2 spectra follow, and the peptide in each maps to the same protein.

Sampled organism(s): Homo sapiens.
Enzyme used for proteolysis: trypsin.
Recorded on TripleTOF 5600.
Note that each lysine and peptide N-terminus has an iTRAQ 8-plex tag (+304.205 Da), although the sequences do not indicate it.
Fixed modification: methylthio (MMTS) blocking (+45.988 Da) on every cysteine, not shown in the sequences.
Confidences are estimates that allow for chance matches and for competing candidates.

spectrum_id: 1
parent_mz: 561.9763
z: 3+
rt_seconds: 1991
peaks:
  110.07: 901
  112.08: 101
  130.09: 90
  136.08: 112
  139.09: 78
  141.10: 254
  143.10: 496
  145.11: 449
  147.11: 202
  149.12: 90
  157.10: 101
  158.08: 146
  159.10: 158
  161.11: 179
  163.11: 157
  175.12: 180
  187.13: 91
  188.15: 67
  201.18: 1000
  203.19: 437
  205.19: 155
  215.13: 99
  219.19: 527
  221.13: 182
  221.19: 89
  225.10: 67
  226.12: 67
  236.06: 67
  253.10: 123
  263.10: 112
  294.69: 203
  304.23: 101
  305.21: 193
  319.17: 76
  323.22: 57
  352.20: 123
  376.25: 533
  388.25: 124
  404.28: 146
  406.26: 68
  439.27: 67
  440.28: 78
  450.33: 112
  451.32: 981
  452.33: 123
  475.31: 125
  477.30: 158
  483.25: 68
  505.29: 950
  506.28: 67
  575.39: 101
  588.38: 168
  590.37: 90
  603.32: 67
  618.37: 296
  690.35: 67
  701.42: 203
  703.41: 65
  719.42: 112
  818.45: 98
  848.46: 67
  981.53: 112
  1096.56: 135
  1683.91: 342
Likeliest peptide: AEITFDDHK
Assignment confidence: confident
Peak identities: 110.07 [immonium H], 294.69 [y(2)++], 305.21 [tag ion], 352.20 [y(3)++], 376.25 [b(1)+], 451.32 [y(1)+], 477.30 [a(2)+], 483.25 [y(5)++], 505.29 [b(2)+], 588.38 [y(2)+], 590.37 [a(3)+], 618.37 [b(3)+], 701.42 [b(4)-H2O+], 703.41 [y(3)+], 719.42 [b(4)+], 981.53 [b(6)+], 1096.56 [b(7)+], 1683.91 [p+]

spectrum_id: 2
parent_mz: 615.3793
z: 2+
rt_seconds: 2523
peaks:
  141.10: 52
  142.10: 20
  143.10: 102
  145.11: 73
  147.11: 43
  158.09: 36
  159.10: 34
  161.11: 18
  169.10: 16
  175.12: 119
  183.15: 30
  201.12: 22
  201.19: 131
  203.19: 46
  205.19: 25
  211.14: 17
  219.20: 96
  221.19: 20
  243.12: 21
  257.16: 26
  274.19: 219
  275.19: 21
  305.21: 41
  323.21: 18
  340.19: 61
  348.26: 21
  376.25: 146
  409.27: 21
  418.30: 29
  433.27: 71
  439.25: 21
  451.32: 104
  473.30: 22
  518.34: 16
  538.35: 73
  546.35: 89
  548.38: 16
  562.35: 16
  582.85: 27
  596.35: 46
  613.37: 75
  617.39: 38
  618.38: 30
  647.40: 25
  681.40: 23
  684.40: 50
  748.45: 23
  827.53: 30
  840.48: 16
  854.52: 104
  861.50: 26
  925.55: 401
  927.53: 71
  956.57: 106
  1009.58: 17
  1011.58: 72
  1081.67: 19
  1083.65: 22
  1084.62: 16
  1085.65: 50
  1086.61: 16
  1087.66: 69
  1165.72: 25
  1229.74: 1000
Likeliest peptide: AGLAPLEVR
Assignment confidence: confident
Peak identities: 158.09 [y(1)-NH3+], 175.12 [y(1)+], 257.16 [y(2)-NH3+], 274.19 [y(2)+], 340.19 [internal PLE], 376.25 [b(1)+], 433.27 [b(2)+], 439.25 [internal PLEV], 546.35 [b(3)+], 596.35 [y(5)-NH3+], 613.37 [y(5)+], 617.39 [b(4)+], 684.40 [y(6)+], 827.53 [b(6)+], 854.52 [y(8)+], 956.57 [b(7)+]

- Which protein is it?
  Filamin-B (FLNB, O75369).